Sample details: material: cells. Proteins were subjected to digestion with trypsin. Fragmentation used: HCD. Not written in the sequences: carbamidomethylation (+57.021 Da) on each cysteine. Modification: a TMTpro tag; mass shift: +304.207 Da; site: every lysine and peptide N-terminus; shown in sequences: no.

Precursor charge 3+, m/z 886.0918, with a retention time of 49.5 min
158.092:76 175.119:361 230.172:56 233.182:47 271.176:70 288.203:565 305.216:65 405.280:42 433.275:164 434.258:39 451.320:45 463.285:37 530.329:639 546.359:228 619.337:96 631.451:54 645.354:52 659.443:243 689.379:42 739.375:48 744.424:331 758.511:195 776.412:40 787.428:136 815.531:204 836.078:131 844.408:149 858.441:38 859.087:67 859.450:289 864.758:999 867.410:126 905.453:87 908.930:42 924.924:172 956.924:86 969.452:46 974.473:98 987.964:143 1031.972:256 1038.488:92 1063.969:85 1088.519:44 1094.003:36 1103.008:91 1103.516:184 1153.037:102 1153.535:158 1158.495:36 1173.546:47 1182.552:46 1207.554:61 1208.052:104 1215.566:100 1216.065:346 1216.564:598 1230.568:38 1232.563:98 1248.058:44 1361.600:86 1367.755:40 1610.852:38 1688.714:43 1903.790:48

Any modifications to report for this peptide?
Yes - oxidation on M1.

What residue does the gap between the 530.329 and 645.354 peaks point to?
Observed 115.025, residue mass 115.027, matched to aspartate (D).

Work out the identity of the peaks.
y1	175.12
y2	288.20
y4	530.33
y5	645.35
y6	744.42
y7	859.45
y8	974.47
y9	1103.52
y10	1232.56
y11	1361.60
y14++	844.41
y15++	908.93
y17++	987.96
y18++	1038.49
y19++	1103.01
b6	969.45
b14++	956.92
b16++	1063.97
y1-NH3	158.09
y2-NH3	271.18
y19-H2O++	1094.00
b4-CH4SO	689.38
b5-CH4SO	776.41
b6-CH4SO	905.45
precursor-CH4SO+++	864.76
intact tag	305.22

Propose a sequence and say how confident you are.
M[Oxidation]ETASELGREEEDDVDLELR
ID confidence: confident, 99%

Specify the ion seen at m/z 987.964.
m/z 987.964 is due to y17++, that is, the last 17 residues (ASELGREEEDDVDLELR), charge 2+.